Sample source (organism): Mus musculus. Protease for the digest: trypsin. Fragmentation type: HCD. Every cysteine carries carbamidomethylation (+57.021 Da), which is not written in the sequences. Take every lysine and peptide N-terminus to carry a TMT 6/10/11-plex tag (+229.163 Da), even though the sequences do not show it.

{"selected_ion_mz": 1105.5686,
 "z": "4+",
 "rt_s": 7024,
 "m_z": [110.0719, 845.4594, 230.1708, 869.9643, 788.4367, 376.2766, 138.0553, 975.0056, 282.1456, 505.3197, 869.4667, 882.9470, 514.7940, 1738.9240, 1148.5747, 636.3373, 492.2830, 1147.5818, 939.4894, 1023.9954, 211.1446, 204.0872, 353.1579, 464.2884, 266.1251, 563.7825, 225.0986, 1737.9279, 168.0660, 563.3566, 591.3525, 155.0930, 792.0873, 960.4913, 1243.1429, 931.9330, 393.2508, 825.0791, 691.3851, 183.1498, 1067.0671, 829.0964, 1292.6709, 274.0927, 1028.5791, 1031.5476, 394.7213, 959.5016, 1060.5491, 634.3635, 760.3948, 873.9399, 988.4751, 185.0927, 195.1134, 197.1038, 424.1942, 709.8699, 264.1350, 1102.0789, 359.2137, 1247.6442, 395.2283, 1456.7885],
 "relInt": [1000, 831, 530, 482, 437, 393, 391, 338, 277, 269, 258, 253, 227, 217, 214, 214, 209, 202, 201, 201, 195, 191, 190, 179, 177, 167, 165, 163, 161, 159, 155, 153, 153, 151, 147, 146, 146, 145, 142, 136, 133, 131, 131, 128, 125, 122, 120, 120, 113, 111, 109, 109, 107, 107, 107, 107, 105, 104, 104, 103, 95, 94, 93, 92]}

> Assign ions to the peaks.
ion	m/z
immonium H	110.0719
int(PL-CO)	183.1498
int(PS)	185.0927
int(PP)	195.1134
int(SH-CO)	197.1038
int(PL)	211.1446
int(SH)	225.0986
intact tag	230.1708
int(PPS-H2O)	264.1350
int(HQ)	266.1251
int(PPS)	282.1456
int(SHQ)	353.1579
b1	359.2137
y1	376.2766
b3-H3PO4²⁺	393.2508
y5²⁺	394.7213
int(PSPL)	395.2283
int(ASHQ)	424.1942
int(PPSPL)	492.2830
y2	505.3197
b5-H3PO4²⁺	514.7940
b5²⁺	563.7825
int(PPSPLV)	591.3525
y3	634.3635
b8-H3PO4²⁺	636.3373
y4	691.3851
b9-H3PO4²⁺	709.8699
b10-H3PO4²⁺	760.3948
y5	788.4367
y6	845.4594
y15²⁺	869.4667
y15²⁺+i	869.9643
b13-H3PO4²⁺	882.9470
b13²⁺	931.9330
b14-H3PO4²⁺	939.4894
y7	959.5016
b15-H3PO4²⁺	975.0056
b14²⁺	988.4751
b15²⁺	1023.9954
b5-H3PO4	1028.5791
b16-H3PO4²⁺	1031.5476
y8	1060.5491
b17-H3PO4²⁺	1067.0671
y9	1147.5818
b20-H3PO4²⁺	1243.1429
b21-H3PO4²⁺	1292.6709
y12	1456.7885
y15	1737.9279
b30-H3PO4²⁺	1738.9240

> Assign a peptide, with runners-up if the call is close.
EKS(ph)QDGGEFTSTGLALASHQVPPSPLVSTNGPGEEK
Est. probability: 0.99
Next best: none in contention

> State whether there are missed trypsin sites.
The count is 1, after K2.

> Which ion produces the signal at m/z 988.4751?
Assignment for m/z 988.4751: b14²⁺, i.e. the first 14 residues (EKSQDGGEFTSTGL), charge 2+.

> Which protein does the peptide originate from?
Homer protein homolog 3 (Homer3, Q99JP6), residues 118 to 153.

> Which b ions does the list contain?
b1, b5, b13, b14 and b15.